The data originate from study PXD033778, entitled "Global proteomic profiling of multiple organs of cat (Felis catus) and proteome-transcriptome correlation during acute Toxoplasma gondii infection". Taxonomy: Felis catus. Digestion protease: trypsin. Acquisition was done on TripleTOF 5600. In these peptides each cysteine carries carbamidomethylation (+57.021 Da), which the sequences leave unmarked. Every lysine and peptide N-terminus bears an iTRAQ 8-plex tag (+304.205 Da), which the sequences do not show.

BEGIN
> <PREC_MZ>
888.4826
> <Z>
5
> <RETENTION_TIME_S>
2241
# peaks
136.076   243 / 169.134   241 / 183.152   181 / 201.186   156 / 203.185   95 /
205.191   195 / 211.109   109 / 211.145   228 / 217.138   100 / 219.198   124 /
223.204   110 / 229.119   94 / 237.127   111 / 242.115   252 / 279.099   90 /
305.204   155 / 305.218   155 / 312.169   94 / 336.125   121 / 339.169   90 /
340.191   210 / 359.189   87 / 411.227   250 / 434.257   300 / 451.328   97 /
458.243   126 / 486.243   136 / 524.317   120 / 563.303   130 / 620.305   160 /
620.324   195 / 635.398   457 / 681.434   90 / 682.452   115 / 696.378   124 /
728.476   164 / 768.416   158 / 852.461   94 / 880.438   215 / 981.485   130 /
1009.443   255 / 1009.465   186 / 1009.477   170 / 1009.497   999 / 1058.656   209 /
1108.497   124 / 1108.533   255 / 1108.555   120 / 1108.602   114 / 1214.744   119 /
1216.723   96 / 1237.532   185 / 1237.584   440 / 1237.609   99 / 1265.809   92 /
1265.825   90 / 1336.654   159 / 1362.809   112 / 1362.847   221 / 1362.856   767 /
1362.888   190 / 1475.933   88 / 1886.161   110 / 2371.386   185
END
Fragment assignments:
  136.076 imm Y
  242.115 int(PGS)
  339.169 int(PGSP)
  411.227 int(PLEA)
  434.257 b1
  563.303 b2
  620.324 b3
  635.398 y3
  880.438 b5
  981.485 a6
  1009.477 b6
  1108.555 b7
  1237.584 b8
  1265.809 y6
  1336.654 b9
  1362.856 y7
  1475.933 y8
  1886.161 y12
  2371.386 y17
Proposed peptide: EEGPYEVEVTYDGVPVPGSPFPLEALPPTKPSK, 90%
Calculated monoisotopic mass: 4437.3764 Da
Measured neutral mass: 4437.377 Da